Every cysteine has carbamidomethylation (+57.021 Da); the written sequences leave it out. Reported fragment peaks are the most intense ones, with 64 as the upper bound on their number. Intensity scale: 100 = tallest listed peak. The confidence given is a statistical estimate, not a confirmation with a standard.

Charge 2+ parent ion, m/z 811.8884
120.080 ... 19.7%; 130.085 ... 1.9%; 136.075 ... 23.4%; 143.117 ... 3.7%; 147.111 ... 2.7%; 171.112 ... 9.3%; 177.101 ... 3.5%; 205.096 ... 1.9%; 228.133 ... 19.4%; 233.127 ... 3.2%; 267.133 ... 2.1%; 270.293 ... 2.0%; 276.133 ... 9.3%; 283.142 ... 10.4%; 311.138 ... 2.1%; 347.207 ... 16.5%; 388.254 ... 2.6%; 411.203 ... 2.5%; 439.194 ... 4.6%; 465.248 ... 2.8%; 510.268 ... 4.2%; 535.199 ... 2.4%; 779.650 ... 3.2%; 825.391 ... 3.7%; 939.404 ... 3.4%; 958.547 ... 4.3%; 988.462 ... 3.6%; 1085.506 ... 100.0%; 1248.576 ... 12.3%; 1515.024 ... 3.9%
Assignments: F immonium = 120.080, y1-NH3 = 130.085, Y immonium = 136.075, a2 = 143.117, y1 = 147.111, b2 = 171.112, internal GF-CO = 177.101, internal GF = 205.096, b3 = 228.133, internal AGF = 276.133, internal FY-CO = 283.142, internal FY = 311.138, y3 = 388.254, internal AGFY = 439.194, internal PYNC = 535.199, y6 = 825.391, y7 = 988.462, y8 = 1085.506, y9 = 1248.576
Best hit: VAGFYPYNCYLQK
Reliability: 99%
PTMs: only the fixed ones; Monoisotopic mass: 1621.7599 Da; Intensity explained: 83%; Neutral mass: 1621.762 Da; Peptide ends: one end was not made by the enzyme; Order taken from the database: V1-A2, N8-Y10, L11-Q12

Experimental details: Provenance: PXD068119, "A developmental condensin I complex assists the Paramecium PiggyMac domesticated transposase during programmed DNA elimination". The sample originates from Paramecium tetraurelia. Proteins were subjected to digestion with trypsin. The instrument used was timsTOF Pro 2.